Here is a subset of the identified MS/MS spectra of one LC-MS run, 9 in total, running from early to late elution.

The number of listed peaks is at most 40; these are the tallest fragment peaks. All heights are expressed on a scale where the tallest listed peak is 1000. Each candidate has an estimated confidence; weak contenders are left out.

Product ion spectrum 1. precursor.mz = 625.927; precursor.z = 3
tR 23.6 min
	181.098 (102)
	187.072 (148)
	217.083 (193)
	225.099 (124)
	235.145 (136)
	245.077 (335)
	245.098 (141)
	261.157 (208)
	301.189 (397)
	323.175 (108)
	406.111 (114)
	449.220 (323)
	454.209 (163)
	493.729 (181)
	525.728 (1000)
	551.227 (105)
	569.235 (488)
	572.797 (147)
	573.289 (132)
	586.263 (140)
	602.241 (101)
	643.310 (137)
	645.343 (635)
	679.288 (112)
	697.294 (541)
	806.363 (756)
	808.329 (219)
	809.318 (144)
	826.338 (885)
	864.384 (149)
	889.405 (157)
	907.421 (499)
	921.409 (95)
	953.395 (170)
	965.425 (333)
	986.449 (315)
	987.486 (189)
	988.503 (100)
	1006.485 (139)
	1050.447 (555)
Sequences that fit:
1) HSQTDQEPM[+15.9949]C[+58.0055]PVGMNK 90%
Peak assignments: 261.16: y2+, 449.22: y4+, 645.34: y6+, 323.18: y6++, 806.36: y7+, 953.40: y8+, 1050.45: y9+, 525.73: y9++, 225.10: b2+, 454.21: b4+, 569.24: b5+, 697.29: b6+, 826.34: b7+, 889.41: y8-CH4SO+, 986.45: y9-CH4SO+, 493.73: y9-CH4SO++, 551.23: b5-H2O+, 679.29: b6-H2O+, 809.32: b7-NH3+, 217.08: TD internal, 245.10: PM[+15.9949] internal, 406.11: PM[+15.9949]C[+58.0055] internal, 602.24: PM[+15.9949]C[+58.0055]PV internal

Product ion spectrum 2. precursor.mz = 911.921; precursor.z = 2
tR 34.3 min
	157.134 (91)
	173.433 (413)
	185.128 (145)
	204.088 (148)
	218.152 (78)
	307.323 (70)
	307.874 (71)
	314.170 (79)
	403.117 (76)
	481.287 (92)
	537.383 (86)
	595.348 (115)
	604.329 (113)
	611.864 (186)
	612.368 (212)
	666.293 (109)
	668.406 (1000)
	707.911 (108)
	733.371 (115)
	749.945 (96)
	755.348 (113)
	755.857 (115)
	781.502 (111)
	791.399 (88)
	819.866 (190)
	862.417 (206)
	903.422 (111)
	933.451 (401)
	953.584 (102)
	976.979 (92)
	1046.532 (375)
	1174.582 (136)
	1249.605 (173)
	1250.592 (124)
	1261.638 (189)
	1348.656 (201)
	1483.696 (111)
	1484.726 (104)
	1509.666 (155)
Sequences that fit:
1) IAEC[+58.0055]SSQLAEEEEKAK 90%
Peak assignments: 218.15: y2+, 604.33: y5+, 733.37: y6+, 862.42: y7+, 933.45: y8+, 1046.53: y9+, 1174.58: y10+, 1261.64: y11+, 1348.66: y12+, 1509.67: y13+, 755.35: y13++, 819.87: y14++, 185.13: b2+, 314.17: b3+, 157.13: a2+, 903.42: precursor-NH3++, 755.86: y13++ M+1

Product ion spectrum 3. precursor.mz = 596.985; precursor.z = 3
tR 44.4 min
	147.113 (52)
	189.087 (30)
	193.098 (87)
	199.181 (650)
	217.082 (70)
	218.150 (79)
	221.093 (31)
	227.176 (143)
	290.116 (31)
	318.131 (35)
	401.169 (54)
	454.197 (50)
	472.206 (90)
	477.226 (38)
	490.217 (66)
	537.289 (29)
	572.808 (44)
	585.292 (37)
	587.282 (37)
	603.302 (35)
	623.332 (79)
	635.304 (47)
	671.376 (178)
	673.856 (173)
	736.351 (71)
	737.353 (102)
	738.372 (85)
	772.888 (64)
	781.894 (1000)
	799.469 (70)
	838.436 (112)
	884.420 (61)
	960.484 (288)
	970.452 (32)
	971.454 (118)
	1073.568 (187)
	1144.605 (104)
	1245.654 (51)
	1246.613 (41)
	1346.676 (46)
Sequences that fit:
1) LISETTAIC[+58.0055]KPEQVAK 90%
Peak assignments: 147.11: y1+, 218.15: y2+, 671.38: y6+, 799.47: y7+, 960.48: y8+, 1073.57: y9+, 537.29: y9++, 1144.61: y10+, 572.81: y10++, 1245.65: y11+, 623.33: y11++, 673.86: y12++, 738.37: y13++, 781.89: y14++, 838.44: y15++, 227.18: b2+, 772.89: y14-H2O++, 199.18: a2+, 189.09: SE-CO internal, 217.08: SE internal, 290.12: C[+58.0055]K internal, 318.13: SET internal

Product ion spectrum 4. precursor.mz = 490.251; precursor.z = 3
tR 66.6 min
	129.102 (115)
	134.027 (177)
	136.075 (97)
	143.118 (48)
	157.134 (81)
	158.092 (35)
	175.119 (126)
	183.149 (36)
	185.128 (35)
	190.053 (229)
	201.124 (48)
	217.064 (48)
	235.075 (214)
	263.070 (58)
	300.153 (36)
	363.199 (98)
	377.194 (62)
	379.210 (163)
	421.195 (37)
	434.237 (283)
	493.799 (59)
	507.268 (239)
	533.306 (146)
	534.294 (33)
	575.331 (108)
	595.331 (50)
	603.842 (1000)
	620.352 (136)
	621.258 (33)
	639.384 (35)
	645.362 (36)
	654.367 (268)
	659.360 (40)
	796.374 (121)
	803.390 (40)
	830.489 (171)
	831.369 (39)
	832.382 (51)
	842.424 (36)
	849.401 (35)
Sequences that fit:
1) C[+58.0055]TGYRPILQGFR 90%
Peak assignments: 175.12: y1+, 379.21: y3+, 507.27: y4+, 620.35: y5+, 830.49: y7+, 493.80: y8++, 575.33: y9++, 603.84: y10++, 654.37: y11++, 263.07: b2+, 849.40: b7+, 158.09: y1-NH3+, 595.33: y10-NH3++, 645.36: y11-H2O++, 134.03: a1+, 235.08: a2+, 377.19: GYR internal, 136.08: immonium Y

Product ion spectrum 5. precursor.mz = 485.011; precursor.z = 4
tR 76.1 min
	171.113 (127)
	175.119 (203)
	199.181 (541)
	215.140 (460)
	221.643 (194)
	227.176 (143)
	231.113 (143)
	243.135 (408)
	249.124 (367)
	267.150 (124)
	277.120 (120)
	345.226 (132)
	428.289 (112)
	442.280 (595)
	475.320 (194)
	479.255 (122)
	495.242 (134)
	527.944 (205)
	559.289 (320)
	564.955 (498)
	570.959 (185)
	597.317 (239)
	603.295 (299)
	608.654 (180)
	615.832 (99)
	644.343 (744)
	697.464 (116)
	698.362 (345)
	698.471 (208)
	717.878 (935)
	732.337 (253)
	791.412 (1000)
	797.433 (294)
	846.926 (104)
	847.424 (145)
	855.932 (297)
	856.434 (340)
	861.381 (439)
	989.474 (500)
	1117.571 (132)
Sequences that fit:
1) ILEFFGLKKEEC[+58.0055]PAVR 90%
Peak assignments: 175.12: y1+, 345.23: y3+, 442.28: y4+, 221.64: y4++, 603.30: y5+, 732.34: y6+, 861.38: y7+, 989.47: y8+, 495.24: y8++, 1117.57: y9+, 559.29: y9++, 615.83: y10++, 644.34: y11++, 717.88: y12++, 791.41: y13++, 527.94: y13+++, 855.93: y14++, 570.96: y14+++, 608.65: y15+++, 227.18: b2+, 846.93: y14-H2O++, 847.42: y14-NH3++, 199.18: a2+, 171.11: GL internal, 215.14: LE-CO internal, 243.14: LE internal, 249.12: EF-CO internal, 277.12: EF internal, 856.43: y14++ M+1

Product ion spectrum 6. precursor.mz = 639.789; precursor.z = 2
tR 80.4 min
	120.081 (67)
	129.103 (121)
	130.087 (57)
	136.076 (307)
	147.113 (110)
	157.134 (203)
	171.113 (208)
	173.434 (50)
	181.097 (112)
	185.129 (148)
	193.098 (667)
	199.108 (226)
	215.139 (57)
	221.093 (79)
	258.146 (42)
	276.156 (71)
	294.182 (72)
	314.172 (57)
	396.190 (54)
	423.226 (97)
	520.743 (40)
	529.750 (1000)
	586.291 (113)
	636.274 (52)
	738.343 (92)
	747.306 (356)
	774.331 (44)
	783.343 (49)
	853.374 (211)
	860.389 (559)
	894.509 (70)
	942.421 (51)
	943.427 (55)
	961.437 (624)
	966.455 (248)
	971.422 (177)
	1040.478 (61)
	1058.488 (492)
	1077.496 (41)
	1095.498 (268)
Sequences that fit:
1) GYPTIC[+58.0055]YFEK 90%
Peak assignments: 147.11: y1+, 276.16: y2+, 423.23: y3+, 586.29: y4+, 747.31: y5+, 860.39: y6+, 961.44: y7+, 1058.49: y8+, 529.75: y8++, 221.09: b2+, 129.10: y1-H2O+, 130.09: y1-NH3+, 258.15: y2-H2O+, 943.43: y7-H2O+, 1040.48: y8-H2O+, 520.74: y8-H2O++, 193.10: a2+, 171.11: PT-CO internal, 181.10: PT-H2O internal, 199.11: PT internal, 215.14: TI internal, 636.27: PTIC[+58.0055]Y internal, 783.34: PTIC[+58.0055]YF internal, 120.08: immonium F, 136.08: immonium Y

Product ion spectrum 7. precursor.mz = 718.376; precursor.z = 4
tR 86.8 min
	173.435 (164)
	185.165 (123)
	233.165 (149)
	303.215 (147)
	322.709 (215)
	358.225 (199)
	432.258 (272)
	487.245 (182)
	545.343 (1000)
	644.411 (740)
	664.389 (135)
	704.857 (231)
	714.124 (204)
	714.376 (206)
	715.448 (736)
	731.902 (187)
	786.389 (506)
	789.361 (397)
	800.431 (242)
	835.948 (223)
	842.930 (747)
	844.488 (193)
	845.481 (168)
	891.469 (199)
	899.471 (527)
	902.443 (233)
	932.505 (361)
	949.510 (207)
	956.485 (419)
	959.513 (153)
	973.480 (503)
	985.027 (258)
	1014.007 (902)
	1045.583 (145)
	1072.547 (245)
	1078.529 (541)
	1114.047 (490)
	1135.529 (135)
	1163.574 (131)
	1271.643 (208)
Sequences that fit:
1) LRC[+58.0055]EQTLAVQAHYILNDEAVLERK 90%
Peak assignments: 303.22: y2+, 432.26: y3+, 545.34: y4+, 644.41: y5+, 322.71: y5++, 715.45: y6+, 358.23: y6++, 844.49: y7+, 959.51: y8+, 731.90: y12++, 800.43: y13++, 835.95: y14++, 949.51: y16++, 985.03: y17++, 789.36: b6+, 902.44: b7+, 973.48: b8+, 487.25: b8++, 1072.55: b9+, 1271.64: b11+, 704.86: b12++, 786.39: b13++, 842.93: b14++, 899.47: b15++, 956.49: b16++, 1014.01: b17++, 1078.53: b18++, 1114.05: b19++, 1163.57: b20++, 891.47: y15-NH3++, 714.12: precursor-NH3++++, 714.38: precursor-NH3++++ M+1, 845.48: y7+ M+1

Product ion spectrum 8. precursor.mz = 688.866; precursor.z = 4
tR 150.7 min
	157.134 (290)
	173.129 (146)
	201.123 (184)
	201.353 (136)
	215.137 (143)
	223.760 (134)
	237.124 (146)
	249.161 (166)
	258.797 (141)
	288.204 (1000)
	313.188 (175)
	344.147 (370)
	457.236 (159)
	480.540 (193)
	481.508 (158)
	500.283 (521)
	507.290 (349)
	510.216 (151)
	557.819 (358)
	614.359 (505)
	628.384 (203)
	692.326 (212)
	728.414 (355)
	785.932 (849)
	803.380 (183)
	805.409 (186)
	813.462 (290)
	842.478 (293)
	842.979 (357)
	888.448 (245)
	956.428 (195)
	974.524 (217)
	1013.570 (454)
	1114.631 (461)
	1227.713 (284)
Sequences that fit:
1) ALQTDYITYIDDLLTSINAKPDLR 99%
Peak assignments: 288.20: y2+, 500.28: y4+, 628.38: y5+, 813.46: y7+, 1013.57: y9+, 507.29: y9++, 1114.63: y10+, 557.82: y10++, 1227.71: y11+, 614.36: y11++, 728.41: y13++, 785.93: y14++, 842.48: y15++, 974.52: y17++, 313.19: b3+, 692.33: b6+, 805.41: b7+, 888.45: b8-H2O+, 157.13: a2+, 173.13: SI-CO internal, 201.12: SI internal, 215.14: IT internal, 344.15: IDD internal, 457.24: IDDL internal, 842.98: y15++ M+1

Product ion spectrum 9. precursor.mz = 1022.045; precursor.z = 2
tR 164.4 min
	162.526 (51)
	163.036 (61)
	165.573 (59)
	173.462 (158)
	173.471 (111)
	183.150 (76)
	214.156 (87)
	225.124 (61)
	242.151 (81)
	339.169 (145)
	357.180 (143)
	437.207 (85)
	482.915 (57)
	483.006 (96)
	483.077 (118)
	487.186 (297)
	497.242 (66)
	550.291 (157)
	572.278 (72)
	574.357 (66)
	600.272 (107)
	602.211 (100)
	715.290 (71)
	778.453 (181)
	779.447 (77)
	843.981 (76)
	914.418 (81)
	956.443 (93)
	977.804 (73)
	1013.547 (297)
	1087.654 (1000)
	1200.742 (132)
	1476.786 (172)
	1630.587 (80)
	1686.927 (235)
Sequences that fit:
1) QLDPLC[+58.0055]DIPLVGFINSLK 90%
Peak assignments: 574.36: y5+, 778.45: y7+, 1087.65: y10+, 1200.74: y11+, 1476.79: y13+, 1686.93: y15+, 242.15: b2+, 357.18: b3+, 956.44: b8+, 225.12: b2-NH3+, 339.17: b3-H2O+, 437.21: b4-NH3+, 550.29: b5-NH3+, 214.16: a2+, 1013.55: precursor-NH3++, 487.19: DPLC[+58.0055] internal, 600.27: PLC[+58.0055]DI internal, 779.45: y7+ M+1

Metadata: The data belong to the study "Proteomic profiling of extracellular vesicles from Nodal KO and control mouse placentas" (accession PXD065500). The sample was obtained from Mus musculus. Extracellular vesicles were isolated from embryonic day 10.5 placentas of control mice and mice with a uterine-specific Nodal knockout. Proteomes of the vesicles were compared to see whether they reflect impaired placentation and midgestational pregnancy complications. Proteolytic enzyme: trypsin. The instrument in this experiment was Orbitrap Fusion.